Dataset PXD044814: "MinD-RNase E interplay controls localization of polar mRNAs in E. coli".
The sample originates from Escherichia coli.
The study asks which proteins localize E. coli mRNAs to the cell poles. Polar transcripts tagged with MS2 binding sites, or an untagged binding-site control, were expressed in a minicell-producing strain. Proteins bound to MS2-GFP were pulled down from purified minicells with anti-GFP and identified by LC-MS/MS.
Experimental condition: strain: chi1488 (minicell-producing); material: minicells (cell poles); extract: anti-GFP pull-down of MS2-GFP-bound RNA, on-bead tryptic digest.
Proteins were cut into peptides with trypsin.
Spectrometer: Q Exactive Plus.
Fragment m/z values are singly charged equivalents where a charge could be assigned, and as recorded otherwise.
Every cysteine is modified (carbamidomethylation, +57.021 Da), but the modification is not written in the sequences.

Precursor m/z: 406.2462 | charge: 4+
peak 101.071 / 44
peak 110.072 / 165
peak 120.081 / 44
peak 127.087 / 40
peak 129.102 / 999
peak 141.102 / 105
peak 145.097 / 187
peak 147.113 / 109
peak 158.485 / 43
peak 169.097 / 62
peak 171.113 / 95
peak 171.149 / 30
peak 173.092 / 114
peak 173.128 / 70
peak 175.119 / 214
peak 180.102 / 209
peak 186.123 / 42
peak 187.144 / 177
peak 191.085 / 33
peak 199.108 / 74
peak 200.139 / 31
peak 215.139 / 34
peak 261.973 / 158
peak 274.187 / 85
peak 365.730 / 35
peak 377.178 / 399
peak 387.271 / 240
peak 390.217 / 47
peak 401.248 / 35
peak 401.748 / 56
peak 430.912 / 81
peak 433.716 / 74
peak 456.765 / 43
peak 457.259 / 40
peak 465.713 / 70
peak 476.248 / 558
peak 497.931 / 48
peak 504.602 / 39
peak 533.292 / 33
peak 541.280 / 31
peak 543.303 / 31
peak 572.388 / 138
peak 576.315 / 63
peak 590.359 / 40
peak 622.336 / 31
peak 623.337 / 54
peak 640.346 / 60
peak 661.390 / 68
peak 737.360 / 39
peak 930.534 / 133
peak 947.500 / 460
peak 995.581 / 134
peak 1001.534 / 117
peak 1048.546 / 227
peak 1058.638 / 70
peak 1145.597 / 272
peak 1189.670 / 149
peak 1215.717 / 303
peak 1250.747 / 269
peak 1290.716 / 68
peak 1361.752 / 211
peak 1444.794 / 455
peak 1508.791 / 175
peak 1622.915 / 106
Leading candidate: AKTAAALHILVKEEK, 90%
Molecular formula: C73H128N20O21 | Theoretical neutral mass: 1620.9563 Da | Precursor mass error: -0.4 ppm | Share of listed intensity explained: 22% | Bond coverage: 7 of 14 | Order not shown by the fragments: A1-K2, A6-L7, H8-V11, K12-E14
Matched peaks: 129.102 is y1-H2O | 1250.747 is y11 | 110.072 is immonium H | 995.581 is y8 | 147.113 is y1 | 661.390 is y12²⁺ | 401.748 is precursor-H2O⁴⁺ | 590.359 is y10²⁺ | 533.292 is y4 | 200.139 is b2